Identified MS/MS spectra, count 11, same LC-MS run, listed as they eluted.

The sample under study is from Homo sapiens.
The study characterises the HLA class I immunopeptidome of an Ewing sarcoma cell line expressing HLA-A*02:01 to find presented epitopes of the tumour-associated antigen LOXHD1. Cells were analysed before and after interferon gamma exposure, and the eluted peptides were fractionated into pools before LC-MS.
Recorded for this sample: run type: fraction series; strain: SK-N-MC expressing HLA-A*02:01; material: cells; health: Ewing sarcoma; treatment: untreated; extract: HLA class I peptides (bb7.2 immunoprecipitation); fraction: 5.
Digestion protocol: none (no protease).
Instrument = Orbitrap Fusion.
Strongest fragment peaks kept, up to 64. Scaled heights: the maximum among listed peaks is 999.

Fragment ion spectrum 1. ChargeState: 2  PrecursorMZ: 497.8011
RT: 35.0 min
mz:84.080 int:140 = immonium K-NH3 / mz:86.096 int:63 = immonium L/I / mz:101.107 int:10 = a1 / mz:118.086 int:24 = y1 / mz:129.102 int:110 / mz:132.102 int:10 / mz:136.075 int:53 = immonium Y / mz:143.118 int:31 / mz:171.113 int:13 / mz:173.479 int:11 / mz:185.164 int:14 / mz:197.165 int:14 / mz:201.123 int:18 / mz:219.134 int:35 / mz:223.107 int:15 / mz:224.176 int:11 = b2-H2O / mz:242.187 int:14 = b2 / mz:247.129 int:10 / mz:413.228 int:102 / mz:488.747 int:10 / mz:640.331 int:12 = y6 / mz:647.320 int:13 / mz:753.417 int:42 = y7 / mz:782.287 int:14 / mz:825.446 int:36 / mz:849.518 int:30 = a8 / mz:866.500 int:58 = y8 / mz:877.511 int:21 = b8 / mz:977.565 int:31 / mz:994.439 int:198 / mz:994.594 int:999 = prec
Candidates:
  KLIKSGSYV: 90%
Error: +1.8 ppm; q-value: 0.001; Stretches of unproven order: K4-Y8

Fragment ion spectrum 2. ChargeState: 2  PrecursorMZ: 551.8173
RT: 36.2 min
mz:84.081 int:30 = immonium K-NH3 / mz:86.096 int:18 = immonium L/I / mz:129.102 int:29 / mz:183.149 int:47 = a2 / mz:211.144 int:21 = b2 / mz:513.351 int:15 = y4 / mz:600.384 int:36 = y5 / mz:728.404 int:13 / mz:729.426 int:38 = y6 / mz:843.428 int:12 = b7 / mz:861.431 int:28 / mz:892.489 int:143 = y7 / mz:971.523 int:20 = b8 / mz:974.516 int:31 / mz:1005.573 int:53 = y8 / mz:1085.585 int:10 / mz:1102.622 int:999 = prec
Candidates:
  PLYESPRKI: 99%
Error: +1.6 ppm; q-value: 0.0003; Stretches of unproven order: P6-R7

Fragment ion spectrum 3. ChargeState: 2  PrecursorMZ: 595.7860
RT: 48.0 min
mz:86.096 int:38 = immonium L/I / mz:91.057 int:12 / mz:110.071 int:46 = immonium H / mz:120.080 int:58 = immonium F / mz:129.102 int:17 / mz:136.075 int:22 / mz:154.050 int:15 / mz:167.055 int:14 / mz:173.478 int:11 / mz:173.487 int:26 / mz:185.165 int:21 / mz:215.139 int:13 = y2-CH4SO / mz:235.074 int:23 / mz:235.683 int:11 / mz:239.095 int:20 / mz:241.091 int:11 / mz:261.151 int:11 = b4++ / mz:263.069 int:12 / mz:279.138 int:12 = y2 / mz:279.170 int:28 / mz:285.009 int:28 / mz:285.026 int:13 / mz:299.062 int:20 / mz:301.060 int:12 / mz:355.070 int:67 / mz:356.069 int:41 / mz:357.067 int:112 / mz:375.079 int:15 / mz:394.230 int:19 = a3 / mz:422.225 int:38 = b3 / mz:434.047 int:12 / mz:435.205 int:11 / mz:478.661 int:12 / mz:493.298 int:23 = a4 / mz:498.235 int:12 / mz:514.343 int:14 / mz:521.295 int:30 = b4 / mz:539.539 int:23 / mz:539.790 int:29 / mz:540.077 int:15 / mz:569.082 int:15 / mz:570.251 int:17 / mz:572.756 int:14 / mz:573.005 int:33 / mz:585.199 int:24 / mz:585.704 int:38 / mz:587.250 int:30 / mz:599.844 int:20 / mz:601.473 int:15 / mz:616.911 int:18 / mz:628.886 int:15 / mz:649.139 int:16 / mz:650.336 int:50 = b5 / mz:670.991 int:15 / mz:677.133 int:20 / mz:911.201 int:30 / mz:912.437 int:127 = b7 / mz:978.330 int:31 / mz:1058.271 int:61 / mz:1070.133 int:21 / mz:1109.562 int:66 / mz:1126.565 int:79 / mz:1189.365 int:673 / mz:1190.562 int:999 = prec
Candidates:
  RQHVEFDM[Oxidation]L: 90%
Error: +2.1 ppm; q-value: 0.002; Stretches of unproven order: R1-H3, F6-D7, M8-L9

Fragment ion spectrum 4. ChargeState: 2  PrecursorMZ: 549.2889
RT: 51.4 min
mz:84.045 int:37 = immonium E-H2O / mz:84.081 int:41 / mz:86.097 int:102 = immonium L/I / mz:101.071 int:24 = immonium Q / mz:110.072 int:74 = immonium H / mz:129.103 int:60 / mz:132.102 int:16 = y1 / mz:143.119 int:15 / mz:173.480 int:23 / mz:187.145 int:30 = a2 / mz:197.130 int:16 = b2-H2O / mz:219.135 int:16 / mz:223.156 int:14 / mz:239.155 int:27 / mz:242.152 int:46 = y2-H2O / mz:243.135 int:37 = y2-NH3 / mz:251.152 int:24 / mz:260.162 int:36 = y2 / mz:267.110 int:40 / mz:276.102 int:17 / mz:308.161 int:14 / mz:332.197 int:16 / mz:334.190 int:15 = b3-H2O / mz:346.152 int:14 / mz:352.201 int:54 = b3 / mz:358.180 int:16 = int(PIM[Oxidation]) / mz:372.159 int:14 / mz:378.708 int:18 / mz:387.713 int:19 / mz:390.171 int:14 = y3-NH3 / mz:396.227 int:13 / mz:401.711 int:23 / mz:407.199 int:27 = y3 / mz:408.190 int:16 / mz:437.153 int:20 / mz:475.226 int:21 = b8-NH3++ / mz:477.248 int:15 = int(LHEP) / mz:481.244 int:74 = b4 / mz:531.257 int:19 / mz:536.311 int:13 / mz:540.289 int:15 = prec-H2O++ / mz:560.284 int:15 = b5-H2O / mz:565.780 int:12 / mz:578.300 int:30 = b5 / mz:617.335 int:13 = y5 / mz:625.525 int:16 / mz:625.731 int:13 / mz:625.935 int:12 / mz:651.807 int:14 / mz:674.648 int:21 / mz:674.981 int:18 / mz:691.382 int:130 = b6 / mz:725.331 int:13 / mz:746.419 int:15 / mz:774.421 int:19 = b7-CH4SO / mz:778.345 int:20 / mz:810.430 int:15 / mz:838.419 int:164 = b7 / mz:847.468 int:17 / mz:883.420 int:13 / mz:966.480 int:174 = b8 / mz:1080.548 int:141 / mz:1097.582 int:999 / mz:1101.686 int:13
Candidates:
  TLHEPIM[Oxidation]QL: 99%
Error: +4.2 ppm; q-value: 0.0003; Stretches of unproven order: T1-H3

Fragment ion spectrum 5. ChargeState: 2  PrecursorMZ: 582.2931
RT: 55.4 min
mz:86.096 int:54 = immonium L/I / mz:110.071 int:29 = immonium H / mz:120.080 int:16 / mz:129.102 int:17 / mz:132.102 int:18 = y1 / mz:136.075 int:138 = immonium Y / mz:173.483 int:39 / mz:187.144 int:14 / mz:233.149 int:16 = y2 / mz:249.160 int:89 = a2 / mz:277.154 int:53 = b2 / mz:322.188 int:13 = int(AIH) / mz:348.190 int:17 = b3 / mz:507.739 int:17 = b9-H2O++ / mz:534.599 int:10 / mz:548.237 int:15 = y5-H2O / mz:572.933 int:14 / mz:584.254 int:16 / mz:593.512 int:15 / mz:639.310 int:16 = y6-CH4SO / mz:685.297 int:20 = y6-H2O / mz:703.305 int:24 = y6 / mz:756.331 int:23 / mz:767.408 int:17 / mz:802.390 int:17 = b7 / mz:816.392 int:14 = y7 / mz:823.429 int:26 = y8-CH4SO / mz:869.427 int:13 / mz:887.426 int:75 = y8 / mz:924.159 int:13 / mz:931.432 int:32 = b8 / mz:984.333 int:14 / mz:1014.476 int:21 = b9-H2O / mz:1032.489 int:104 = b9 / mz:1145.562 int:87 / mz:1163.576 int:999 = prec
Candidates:
  YLAIHGM[Oxidation]ETL: 99%
Error: +2.1 ppm; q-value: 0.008; Stretches of unproven order: Y1-L2, H5-M7

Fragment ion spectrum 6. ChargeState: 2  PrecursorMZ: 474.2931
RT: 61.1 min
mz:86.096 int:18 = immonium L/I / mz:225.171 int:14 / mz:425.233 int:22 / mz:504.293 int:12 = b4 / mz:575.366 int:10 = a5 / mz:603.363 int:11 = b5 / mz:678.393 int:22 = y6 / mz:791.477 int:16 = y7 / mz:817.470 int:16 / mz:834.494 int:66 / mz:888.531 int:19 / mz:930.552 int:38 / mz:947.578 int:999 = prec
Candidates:
  RLFSVRGL: 90%
Error: +0.4 ppm; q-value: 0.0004; Stretches of unproven order: F3-S4, R6-L8

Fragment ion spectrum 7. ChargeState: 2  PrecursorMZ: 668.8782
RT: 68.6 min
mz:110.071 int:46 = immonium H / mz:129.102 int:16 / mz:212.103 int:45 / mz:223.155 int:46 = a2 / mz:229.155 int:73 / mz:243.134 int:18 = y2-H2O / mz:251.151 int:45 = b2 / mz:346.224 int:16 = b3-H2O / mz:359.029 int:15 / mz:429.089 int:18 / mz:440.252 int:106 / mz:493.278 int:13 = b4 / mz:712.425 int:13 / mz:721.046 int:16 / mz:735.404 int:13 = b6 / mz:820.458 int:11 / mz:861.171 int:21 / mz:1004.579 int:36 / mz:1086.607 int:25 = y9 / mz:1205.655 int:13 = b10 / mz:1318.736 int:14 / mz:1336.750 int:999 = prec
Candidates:
  HLLELEKVNEL: 90%
Error: +1.5 ppm; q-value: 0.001; Stretches of unproven order: H1-L2, L3-E4, L5-E6, K7-E10

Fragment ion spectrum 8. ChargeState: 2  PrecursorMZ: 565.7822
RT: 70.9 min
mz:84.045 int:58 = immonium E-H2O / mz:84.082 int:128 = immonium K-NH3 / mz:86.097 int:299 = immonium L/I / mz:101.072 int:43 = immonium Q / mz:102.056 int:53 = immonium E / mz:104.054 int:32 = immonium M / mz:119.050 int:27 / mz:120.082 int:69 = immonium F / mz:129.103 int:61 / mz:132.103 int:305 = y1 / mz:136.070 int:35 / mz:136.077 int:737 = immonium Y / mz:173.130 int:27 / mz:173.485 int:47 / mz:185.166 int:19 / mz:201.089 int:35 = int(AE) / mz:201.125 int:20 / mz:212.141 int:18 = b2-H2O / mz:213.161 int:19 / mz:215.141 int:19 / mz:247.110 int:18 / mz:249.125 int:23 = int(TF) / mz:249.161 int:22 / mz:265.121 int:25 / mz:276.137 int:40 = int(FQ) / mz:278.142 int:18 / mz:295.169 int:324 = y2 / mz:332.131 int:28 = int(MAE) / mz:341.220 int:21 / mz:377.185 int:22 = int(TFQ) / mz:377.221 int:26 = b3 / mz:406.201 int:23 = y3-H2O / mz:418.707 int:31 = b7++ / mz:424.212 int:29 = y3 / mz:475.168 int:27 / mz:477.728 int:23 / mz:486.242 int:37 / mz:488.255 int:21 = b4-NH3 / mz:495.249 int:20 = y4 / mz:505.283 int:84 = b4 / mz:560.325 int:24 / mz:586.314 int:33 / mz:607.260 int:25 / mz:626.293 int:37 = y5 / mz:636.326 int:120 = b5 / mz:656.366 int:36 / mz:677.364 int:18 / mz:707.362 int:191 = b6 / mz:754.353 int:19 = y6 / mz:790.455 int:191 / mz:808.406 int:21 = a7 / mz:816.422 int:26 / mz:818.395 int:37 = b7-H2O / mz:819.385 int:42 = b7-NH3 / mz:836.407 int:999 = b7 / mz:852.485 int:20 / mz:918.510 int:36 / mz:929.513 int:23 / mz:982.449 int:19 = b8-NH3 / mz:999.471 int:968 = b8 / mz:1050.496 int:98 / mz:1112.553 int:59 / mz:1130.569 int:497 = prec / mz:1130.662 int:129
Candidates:
  KTFQMAEYL: 99%
Error: +1.8 ppm; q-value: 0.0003; Stretches of unproven order: K1-F3

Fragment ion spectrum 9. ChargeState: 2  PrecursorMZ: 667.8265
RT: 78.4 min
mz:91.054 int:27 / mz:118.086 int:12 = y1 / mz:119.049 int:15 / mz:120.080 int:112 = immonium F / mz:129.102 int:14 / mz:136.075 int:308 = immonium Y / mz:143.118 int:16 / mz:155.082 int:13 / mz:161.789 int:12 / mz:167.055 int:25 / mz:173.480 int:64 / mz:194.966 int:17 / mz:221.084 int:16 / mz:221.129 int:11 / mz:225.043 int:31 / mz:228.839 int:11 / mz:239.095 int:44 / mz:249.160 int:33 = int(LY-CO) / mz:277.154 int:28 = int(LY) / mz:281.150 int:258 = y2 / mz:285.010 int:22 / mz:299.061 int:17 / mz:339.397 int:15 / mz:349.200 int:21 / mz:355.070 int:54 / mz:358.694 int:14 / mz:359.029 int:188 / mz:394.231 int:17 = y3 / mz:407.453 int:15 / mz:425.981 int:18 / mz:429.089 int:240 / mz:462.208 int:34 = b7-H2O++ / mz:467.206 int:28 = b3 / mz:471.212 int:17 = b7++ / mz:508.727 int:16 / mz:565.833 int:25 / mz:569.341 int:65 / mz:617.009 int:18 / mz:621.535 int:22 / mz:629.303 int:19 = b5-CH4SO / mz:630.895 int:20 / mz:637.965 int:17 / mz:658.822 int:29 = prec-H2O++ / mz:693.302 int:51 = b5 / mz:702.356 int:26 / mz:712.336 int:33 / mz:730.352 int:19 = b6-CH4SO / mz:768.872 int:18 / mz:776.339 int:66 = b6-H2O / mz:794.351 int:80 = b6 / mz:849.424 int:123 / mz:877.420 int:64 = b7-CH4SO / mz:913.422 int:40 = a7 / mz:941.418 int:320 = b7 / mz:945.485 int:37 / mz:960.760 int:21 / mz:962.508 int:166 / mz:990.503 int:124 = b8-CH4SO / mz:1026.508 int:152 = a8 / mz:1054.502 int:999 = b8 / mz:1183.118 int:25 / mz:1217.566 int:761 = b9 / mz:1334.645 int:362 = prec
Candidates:
  RM[Oxidation]YPETFLYV: 99%
Error: +0.6 ppm; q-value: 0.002; Stretches of unproven order: R1-Y3, P4-E5

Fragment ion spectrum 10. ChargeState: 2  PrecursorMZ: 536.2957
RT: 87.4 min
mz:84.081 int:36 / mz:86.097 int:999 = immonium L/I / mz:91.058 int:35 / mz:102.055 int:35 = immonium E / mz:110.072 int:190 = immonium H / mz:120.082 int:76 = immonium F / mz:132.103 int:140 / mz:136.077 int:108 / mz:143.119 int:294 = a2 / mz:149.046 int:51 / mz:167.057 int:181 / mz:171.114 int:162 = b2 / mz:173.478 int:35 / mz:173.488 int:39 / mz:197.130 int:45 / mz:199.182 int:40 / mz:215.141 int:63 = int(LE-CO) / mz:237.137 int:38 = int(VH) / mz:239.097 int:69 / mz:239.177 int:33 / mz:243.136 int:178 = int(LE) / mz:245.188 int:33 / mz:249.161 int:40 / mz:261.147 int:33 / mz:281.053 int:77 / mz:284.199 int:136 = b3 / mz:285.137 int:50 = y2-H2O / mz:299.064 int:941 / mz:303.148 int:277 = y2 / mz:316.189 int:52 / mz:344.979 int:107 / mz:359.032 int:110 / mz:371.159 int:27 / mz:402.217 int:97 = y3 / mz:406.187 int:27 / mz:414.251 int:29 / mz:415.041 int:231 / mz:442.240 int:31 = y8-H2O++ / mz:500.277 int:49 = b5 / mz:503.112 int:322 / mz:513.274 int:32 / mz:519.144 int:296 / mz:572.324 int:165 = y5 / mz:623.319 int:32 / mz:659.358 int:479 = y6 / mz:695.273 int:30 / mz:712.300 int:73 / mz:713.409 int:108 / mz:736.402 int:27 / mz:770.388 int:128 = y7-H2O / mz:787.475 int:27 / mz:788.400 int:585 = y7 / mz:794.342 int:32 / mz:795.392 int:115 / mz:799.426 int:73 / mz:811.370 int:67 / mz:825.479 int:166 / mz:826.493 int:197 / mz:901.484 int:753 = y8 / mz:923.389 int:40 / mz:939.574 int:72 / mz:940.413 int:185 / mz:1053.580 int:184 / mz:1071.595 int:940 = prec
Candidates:
  GLLESGLVHF: 99%
Error: +0.7 ppm; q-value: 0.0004; Stretches of unproven order: G1-L2, G6-L7, H9-F10

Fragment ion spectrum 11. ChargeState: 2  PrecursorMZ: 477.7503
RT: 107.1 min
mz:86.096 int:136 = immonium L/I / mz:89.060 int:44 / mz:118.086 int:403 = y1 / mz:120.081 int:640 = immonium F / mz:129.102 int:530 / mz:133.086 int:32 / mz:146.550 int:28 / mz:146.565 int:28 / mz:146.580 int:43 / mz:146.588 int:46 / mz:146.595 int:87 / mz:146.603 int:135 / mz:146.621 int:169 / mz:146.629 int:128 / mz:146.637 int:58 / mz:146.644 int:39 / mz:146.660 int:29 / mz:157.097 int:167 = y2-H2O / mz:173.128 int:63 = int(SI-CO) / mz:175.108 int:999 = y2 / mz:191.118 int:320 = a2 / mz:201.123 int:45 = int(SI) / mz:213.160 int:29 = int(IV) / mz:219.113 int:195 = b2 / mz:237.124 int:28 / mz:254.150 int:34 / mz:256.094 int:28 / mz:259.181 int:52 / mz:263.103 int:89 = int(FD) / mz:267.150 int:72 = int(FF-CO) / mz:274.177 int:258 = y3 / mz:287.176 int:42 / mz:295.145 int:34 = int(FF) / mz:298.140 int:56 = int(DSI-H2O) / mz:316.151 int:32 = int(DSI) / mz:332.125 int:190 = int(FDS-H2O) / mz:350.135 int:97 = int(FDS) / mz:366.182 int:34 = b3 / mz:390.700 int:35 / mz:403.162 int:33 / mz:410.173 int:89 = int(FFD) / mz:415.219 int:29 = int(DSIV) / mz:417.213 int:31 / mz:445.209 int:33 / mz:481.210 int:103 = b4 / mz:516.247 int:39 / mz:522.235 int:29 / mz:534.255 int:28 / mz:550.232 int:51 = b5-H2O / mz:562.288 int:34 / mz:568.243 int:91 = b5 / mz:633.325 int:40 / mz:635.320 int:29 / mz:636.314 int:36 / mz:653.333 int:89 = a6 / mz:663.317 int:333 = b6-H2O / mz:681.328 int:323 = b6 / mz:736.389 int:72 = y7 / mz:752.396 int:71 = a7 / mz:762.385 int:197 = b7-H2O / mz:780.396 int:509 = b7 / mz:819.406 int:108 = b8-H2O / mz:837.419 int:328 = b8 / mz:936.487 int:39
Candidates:
  AFFDSIVGV: 99%
Error: +0.2 ppm; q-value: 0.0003; Stretches of unproven order: A1-F2